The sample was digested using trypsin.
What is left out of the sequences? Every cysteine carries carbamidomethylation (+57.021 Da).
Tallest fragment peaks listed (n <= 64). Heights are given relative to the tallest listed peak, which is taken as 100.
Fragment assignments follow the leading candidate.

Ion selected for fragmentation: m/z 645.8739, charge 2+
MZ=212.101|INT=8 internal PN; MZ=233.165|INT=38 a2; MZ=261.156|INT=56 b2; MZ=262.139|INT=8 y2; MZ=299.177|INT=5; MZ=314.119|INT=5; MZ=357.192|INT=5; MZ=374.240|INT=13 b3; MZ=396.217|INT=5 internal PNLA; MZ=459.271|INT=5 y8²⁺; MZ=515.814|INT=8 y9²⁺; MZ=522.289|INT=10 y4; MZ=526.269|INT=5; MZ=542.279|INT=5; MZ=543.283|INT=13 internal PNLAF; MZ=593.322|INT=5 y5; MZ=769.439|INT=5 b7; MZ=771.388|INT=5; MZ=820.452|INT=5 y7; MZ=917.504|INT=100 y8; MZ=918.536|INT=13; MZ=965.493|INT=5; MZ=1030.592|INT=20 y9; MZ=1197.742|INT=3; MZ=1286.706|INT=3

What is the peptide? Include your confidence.
FLIPNLAFIDK (high)

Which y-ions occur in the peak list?
y2, y4, y5, y7, y8 and y9.